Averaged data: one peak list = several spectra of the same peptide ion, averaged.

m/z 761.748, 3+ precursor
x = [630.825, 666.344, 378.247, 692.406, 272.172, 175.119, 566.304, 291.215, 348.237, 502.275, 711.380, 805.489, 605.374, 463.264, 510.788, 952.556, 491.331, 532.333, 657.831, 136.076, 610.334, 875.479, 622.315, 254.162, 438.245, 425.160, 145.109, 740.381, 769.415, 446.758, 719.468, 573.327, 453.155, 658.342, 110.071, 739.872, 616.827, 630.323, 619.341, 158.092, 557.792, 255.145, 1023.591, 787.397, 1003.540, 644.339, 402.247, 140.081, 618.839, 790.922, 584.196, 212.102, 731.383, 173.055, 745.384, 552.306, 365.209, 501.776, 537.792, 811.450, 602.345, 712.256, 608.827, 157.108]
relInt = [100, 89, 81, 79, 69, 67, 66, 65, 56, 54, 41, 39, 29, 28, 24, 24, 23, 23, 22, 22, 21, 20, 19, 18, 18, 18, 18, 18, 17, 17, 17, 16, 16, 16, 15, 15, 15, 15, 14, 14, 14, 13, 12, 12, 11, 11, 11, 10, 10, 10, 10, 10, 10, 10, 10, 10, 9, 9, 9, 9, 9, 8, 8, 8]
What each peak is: y1 at 291.215; y2 at 378.247; y3 at 491.331; y4 at 605.374; y5 at 692.406; y6 at 805.489; y7 at 952.556; y8 at 1023.591; b2 at 532.333; b5 at 875.479; b5²⁺ at 438.245; b6 at 1003.540; b6²⁺ at 502.275; b7²⁺ at 566.304; b8²⁺ at 630.825; b9²⁺ at 666.344; b10²⁺ at 739.872; b4-H2O²⁺ at 365.209; b7-NH3²⁺ at 557.792; b8-NH3²⁺ at 622.315; b9-NH3²⁺ at 657.831; whole tag at 145.109; b9-NH3²⁺+i at 658.342; b10²⁺+i at 740.381
Assignment: (itraq4)-K(itraq4)DNTQQQEAFLSNISK(itraq4) (confident)
PTMs: an iTRAQ 4-plex tag on the N-terminus, an iTRAQ 4-plex tag on K1 and an iTRAQ 4-plex tag on K16
Elemental formula: C90[13C]9H163N26[15N]3O32
Theoretical neutral mass: 2282.2232 Da

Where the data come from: Sample species: Plasmodium falciparum. The fragments were produced by HCD.